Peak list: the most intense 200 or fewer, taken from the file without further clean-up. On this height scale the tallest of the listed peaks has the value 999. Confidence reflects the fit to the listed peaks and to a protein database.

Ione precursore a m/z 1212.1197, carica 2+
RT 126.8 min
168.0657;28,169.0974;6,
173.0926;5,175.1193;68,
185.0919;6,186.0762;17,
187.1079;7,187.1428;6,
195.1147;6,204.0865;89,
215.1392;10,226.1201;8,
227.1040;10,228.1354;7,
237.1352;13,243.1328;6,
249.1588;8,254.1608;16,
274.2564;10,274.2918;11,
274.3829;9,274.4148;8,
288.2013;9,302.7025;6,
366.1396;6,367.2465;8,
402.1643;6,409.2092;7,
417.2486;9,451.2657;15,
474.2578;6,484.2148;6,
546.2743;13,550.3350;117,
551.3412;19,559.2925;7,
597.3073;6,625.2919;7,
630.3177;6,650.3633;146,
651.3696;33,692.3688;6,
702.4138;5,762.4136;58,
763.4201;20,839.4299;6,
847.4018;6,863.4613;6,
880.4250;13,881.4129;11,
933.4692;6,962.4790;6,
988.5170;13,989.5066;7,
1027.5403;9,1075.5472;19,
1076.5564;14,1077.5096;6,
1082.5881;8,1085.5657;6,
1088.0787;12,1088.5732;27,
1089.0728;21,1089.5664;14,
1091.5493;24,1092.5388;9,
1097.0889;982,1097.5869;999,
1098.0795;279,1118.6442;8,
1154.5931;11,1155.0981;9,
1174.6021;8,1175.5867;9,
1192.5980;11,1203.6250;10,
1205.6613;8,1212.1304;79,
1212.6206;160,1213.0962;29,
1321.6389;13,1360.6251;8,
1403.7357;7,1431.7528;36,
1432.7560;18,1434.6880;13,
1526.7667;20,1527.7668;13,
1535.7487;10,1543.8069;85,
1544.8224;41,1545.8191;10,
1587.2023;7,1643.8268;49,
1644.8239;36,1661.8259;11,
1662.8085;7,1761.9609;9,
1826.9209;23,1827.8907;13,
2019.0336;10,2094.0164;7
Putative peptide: DDPRLPADQQLVSPEPDVYIR
How sure: 99%
Close rivals: none in contention
Mods: none; Calculated mass: 2422.2129 Da; Intensity explained: 79%; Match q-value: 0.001; Source protein: Protein phosphatase ppm-1.A (ppm-1.A, Q19775); Location: 294-314; Taxon: Caenorhabditis elegans; Order not fixed by the main ion series: P3-R4, P6-D8, Q9-L11, P14-E15, P16-D17
Fragment ions: 169.10 (int PA), 175.12 (y1), 185.09 (int SP), 187.11 (int VS), 227.10 (int PE), 254.16 (int PR), 288.20 (y2), 367.25 (int PRL), 451.27 (y3), 484.21 (b4), 550.34 (y4), 551.34 (y4 isotope), 597.31 (b5), 650.36 (int PRLPAD), 651.37 (int PRLPAD isotope), 762.41 (y6), 763.42 (y6 isotope), 880.43 (b8), 988.52 (y8), 1075.55 (y9), 1076.56 (y9 isotope), 1088.08 (y19-H2O++), 1088.57 (y19-NH3++), 1089.07 (y19-NH3++ isotope), 1089.57 (y19-NH3++ 2nd isotope), 1097.09 (y19++), 1097.59 (y19++ isotope), 1098.08 (y19++ 2nd isotope), 1154.59 (y20++), 1155.10 (y20++ isotope), 1174.60 (y10), 1203.63 (prec-NH3++), 1526.77 (y13-NH3), 1527.77 (y13-NH3 isotope), 1543.81 (y13), 1544.82 (y13 isotope), 1545.82 (y13 2nd isotope), 1643.83 (b15-H2O), 1644.82 (b15-H2O isotope), 1661.83 (b15), 1826.92 (y16)

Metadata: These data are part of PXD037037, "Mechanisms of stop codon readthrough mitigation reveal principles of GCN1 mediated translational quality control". Species listed for the study: Caenorhabditis elegans and Homo sapiens. Digestion enzyme: trypsin. The spectra come from Q Exactive HF, and fragmentation was by HCD.